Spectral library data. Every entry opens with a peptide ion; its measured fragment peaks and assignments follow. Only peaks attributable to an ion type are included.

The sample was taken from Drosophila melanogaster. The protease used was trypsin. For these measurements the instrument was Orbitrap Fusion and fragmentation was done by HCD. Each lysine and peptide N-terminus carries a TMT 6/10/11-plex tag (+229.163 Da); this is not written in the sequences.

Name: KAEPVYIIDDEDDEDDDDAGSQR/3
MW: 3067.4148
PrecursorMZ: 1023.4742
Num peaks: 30
136.075 11 Imm-Y
175.118 13 y1+
230.170 23 whole tag
394.257 44 b3++
442.783 46 b4++
447.229 10 y4+
492.316 78 b5++
518.267 52 y5+
573.848 100 b6++
587.428 10 b1+
630.391 29 b7++
633.294 26 y6+
658.465 9 b2+
748.322 24 y7+
759.513 7 a3+
787.506 25 b3+
863.347 22 y8+
955.630 11 a5+
978.367 8 y9+
983.626 19 b5+
1089.408 5 y10-H2O+
1107.413 14 y10+
1118.696 7 a6+
1146.690 18 b6+
1222.443 12 y11+
1337.476 6 y12+
1448.509 5 y13-H2O+
1466.517 7 y13+
1696.564 11 y15+
1809.657 5 y16+
Confidence in the match: firm

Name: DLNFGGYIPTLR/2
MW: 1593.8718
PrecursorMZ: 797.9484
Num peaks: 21
136.075 27 Imm-Y
175.119 66 y1+
215.138 16 int TL
230.170 60 whole tag
345.196 94 b1+
430.285 23 a2+
458.280 28 b2+
469.276 47 y4-NH3+
486.302 42 y4+
572.323 49 b3+
691.396 17 a4+
719.391 21 b4+
789.430 17 parent-NH3++
833.434 70 b6+
876.492 38 y8+
968.502 50 a7+
996.496 100 b7+
1023.560 28 y9+
1109.579 44 b8+
1137.602 32 y10+
1250.686 55 y11+
Confidence in the match: good

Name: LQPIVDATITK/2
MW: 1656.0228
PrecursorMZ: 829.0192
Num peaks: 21
230.169 100 whole tag
315.258 31 a1+
343.253 68 b1+
376.274 34 y1+
443.316 20 a2+
471.311 90 b2+
477.322 32 y2+
568.364 6 b3+
590.406 15 y3+
653.453 9 a4+
681.447 16 b4+
691.453 15 y4+
762.490 36 y5+
780.516 11 b5+
877.517 22 y6+
895.543 25 b6+
966.581 7 b7+
976.585 17 y7+
1067.626 11 b8+
1186.720 50 y9+
1297.755 7 y10-NH3+
Confidence in the match: firm

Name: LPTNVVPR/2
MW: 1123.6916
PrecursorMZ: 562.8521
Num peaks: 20
158.092 4 y1-NH3+
175.119 15 y1+
230.170 100 whole tag
255.144 18 y2-NH3+
272.171 18 y2+
295.139 3 int PTN-H2O
313.150 8 int PTN
315.258 39 a1+
343.253 47 b1+
371.239 4 y3+
412.218 17 int PTNV
470.307 3 y4+
511.286 8 int PTNVV
584.349 4 y5+
655.396 35 b4+
685.397 6 y6+
726.469 9 a5+
754.464 26 b5+
782.450 85 y7+
853.532 12 b6+
Confidence in the match: firm

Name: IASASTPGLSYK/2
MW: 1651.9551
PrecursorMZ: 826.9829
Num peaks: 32
230.170 100 whole tag
315.259 34 a1+
343.253 43 b1+
376.275 33 y1+
386.296 6 a2+
414.291 30 b2+
473.328 6 a3+
501.323 30 b3+
539.338 22 y2+
544.365 8 a4+
554.349 5 b4-H2O+
572.360 24 b4+
626.370 30 y3+
631.397 7 a5+
641.381 7 b5-H2O+
659.392 34 b5+
732.444 13 a6+
739.454 7 y4+
742.429 16 b6-H2O+
760.439 28 b6+
796.475 8 y5+
817.979 5 parent-H2O++
893.528 81 y6+
914.514 9 b8+
994.576 10 y7+
999.602 4 a9+
1027.597 6 b9+
1081.608 11 y8+
1114.629 4 b10+
1152.645 6 y9+
1239.676 8 y10+
1310.714 12 y11+
Confidence in the match: firm